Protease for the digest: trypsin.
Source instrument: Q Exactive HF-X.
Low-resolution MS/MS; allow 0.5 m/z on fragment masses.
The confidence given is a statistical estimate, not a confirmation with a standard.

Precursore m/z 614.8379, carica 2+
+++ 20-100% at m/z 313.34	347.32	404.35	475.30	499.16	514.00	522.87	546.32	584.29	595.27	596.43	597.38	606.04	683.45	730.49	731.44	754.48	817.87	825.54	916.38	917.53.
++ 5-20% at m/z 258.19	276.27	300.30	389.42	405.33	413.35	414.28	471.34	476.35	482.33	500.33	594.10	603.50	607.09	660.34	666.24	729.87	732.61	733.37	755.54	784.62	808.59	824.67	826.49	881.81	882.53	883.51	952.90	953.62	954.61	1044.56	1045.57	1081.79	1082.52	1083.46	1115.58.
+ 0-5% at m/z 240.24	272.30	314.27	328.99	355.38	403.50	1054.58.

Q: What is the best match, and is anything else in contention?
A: IAQWLAAAGAEK (confident)

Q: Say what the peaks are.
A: 522.87 y10++, 606.04 precursor-H2O++, 404.35 y4, 916.38 y9, 475.30 y5, 730.49 y8, 546.32 y6, 825.54 b8, 683.45 b6, 754.48 b7, 917.53 y9 isotope, 731.44 y8 isotope, 347.32 y3, 313.34 b3, 882.53 b9, 826.49 b8 isotope, 471.34 a4, 276.27 y2, 405.33 y4 isotope, 1044.56 y10, 476.35 y5 isotope, 755.54 b7 isotope, 883.51 b9 isotope, 1082.52 b11, 482.33 b4-NH3, 1083.46 b11 isotope, 258.19 y2-H2O, 953.62 b10, 808.59 b8-NH3, 1115.58 y11, 1045.57 y10 isotope, 300.30 y7-H2O++, 954.61 b10 isotope, 1054.58 a11

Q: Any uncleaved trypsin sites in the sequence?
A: The peptide contains none.

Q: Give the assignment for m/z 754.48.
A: Ion: b7. m/z: 754.48. Corresponds to the first 7 residues (IAQWLAA), charge 1+.

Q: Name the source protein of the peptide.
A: Polyketide synthase (SYNPCC7002_A1173, A0ACD6B8F3, Picosynechococcus sp.), residues 1791 to 1802.

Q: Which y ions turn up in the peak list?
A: y2, y3, y4, y5, y6, y8, y9, y10 and y11.